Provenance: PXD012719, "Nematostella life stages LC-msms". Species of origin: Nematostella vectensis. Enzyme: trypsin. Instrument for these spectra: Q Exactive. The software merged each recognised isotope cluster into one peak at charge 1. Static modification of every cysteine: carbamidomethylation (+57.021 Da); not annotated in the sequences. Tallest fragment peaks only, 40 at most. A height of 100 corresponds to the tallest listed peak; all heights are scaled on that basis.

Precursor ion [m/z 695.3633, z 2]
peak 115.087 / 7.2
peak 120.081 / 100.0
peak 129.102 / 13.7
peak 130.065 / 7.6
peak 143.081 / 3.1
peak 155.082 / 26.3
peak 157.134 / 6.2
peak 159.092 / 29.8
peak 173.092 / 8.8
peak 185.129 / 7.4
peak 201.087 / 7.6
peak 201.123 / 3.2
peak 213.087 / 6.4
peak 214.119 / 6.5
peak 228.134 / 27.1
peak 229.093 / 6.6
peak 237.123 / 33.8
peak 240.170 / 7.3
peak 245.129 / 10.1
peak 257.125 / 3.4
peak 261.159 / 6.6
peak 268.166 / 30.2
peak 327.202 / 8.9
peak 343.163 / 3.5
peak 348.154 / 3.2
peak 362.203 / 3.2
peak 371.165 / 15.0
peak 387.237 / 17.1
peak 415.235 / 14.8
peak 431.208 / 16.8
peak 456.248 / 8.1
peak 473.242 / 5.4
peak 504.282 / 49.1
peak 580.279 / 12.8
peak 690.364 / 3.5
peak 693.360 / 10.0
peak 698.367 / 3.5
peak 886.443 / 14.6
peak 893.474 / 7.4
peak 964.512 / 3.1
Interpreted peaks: 237.123 y2+ +FA, 504.282 y5+ +PGL, 690.364 y6+ +W, 228.134 b2+ +IN, 327.202 b3+ +V, 456.248 b4+ +E, 886.443 b7+ +PFW, 155.082 int(PG), 214.119 int(NV), 245.129 int(PF), 261.159 int(LF), 268.166 int(PGL), 343.163 int(NVE), 415.235 int(PGLF), 431.208 int(PFW), 473.242 int(VEPF), 698.367 int(PFWPGL), 120.081 imm F, 159.092 imm W
Best candidate: INVEPFWPGLFA
Match probability: 99%
Other contenders: -
Modified residues: none; Elemental formula: C70H96N14O16; Monoisotopic mass: 1388.7129 Da; Backbone bonds with an ion: 6 of 11; Taxon: Nematostella vectensis; Precursor neutral mass: 1388.712 Da; Specificity: one end was not made by the enzyme